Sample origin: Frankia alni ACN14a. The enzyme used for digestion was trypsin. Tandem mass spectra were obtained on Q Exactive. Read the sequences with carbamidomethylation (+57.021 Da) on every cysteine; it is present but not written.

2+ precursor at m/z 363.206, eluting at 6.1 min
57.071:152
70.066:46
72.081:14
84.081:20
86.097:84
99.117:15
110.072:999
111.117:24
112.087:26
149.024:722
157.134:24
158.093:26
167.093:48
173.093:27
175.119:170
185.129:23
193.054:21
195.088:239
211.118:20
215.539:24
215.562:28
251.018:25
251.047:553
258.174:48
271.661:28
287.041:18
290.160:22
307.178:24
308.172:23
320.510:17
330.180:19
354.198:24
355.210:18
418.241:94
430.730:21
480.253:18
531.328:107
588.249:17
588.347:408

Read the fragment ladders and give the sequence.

The precursor is at m/z 363.206, its charge is 2+, and its neutral mass is 724.397 Da.

For the y series, read from the C-terminus and start from water plus a proton (19.018):
y1 175.119: +156.101 = R
y ion 418.241: +243.122 = perhaps D + K, or R + S (order unknown)
y ion 531.328: +113.087 = L/I
y ion 588.347: +57.019 = G
Final y -> MH+: 137.06 = H

Here is the b series, read from the N-terminus and starting from a proton (1.007):
b2 195.088: +194.081 = perhaps G + H (order unknown)
b3 308.172: +113.084 = L/I
b5 480.253: +172.081 = perhaps A + T (order unknown)
From the last b ion to the whole peptide (MH+, less water): 227.14 = perhaps A + R, or L/I + N, or Q + V (order unknown)

Given the precursor mass, the b ion at 480.253 and the y ion at 175.119 break bonds that are 71.04 apart: A

Reading, N- to C-terminus: HGL<gap 172.081>AR (unresolved stretches are given as masses). Any L could be I.

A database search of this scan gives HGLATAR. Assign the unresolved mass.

- AT: calculated 172.085, observed 172.081
The whole peptide comes to 724.398 Da, against 724.397 measured.

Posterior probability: 99%
Ion assignments:
imm H	110.07
y6	588.35
b2	195.09
y1	175.12
y5	531.33
y4	418.24
imm L/I	86.10
a2	167.09
int(AT)	173.09
y1-NH3	158.09
imm R-NH3	112.09
int(LA-CO)	157.13
precursor-H2O 2+	354.20
int(LA)	185.13
b3	308.17
b3-H2O	290.16
y3-NH3	330.18
b5	480.25